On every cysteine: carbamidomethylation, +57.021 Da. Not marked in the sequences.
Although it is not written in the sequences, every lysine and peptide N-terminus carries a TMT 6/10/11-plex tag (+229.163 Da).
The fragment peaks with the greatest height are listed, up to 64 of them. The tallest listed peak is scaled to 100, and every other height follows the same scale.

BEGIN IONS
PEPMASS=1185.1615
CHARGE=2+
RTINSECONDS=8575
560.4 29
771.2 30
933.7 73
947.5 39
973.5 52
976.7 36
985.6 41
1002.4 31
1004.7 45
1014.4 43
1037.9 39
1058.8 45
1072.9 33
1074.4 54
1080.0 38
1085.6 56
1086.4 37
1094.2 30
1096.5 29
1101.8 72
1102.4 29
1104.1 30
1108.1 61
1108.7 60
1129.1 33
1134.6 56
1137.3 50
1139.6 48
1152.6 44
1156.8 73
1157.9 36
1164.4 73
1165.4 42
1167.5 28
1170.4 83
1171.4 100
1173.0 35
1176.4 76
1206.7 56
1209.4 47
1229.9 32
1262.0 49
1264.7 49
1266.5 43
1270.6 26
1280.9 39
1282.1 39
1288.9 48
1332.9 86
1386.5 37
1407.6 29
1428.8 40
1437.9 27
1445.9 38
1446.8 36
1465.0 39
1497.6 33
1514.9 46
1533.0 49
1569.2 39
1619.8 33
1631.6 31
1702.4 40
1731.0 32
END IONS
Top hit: TYGAQSSLAGTGLLMELAK
Assignment confidence: 0.99
Elemental formula: C99[13C]8H179N23[15N]2O32S; Monoisotopic mass: 2368.3078 Da; Precursor error: +0.3 ppm; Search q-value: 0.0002; Species: Paratrimastix pyriformis
Assigned peaks:
| m/z | ion |
|---|---|
| 560.4 | y3 |
| 933.7 | y6 |
| 1108.7 | b9 |
| 1176.4 | precursor-H2O++ |
| 1262.0 | y10 |
| 1332.9 | y11 |
| 1445.9 | y12 |
| 1446.8 | y12 isotope |
| 1533.0 | y13 |

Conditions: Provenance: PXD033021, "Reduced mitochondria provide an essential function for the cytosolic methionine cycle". The sample comes from Paratrimastix pyriformis. Conditions of this sample: material: cells; tmt channels: differential centrifugation subcellular fractions (LOPIT). The proteins had been digested by trypsin. Acquisition: CID on Orbitrap Fusion. Fragment masses are of low resolution, good to about 0.5 m/z.